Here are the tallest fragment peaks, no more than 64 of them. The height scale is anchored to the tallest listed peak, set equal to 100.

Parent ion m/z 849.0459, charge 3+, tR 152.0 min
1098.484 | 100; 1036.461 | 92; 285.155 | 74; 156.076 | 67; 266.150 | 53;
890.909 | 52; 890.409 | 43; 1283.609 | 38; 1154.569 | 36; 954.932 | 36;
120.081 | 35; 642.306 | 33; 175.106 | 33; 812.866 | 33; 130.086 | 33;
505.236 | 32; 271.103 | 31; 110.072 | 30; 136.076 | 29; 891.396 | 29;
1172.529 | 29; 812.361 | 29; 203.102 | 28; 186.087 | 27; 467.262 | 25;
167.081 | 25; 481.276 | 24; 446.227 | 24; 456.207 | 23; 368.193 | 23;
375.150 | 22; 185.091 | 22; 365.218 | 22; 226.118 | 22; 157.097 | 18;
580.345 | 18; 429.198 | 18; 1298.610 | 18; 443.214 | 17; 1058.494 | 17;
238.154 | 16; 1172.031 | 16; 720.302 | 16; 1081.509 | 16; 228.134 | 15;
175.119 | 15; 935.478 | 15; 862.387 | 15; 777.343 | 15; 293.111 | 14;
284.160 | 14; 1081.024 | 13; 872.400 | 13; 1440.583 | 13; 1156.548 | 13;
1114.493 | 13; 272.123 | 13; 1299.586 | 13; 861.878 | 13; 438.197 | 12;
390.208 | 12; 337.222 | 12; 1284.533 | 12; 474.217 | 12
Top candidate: TTDGVYEGVAIGGDRYPGSTFMDH
Estimated probability: 0.90
Calculated mass: 2544.1227 Da; Error: -2.7 ppm; Share of listed intensity explained: 44%; Bond coverage: 10 of 23; Neutral mass: 2544.116 Da; Residues whose order the peaks leave open: G8-V9, A10-I11, G12-M22
Peak annotations: 156.076 is y1, 271.103 is y2, 720.302 is y13^2+, 812.361 is y15^2+, 890.409 is y17^2+, 954.932 is y18^2+, 1036.461 is y19^2+, 1114.493 is y21^2+, 1172.031 is y22^2+, 203.102 is b2, 375.150 is b4, 474.217 is b5, 185.091 is b2-H2O, 456.207 is b5-H2O, 175.106 is a2, 446.227 is a5, 228.134 is internal GVA, 272.123 is internal DGV, 110.072 is imm(H), 120.081 is imm(F), 136.076 is imm(Y), 812.866 is y15^2+ M+1, 890.909 is y17^2+ M+1, 1172.529 is y22^2+ M+1

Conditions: Species of origin: Homo sapiens. Conditions of this sample: material: colorectal tissue, microdissected cells (FFPE); clinical group: normal mucosa. Fragmentation mode: HCD.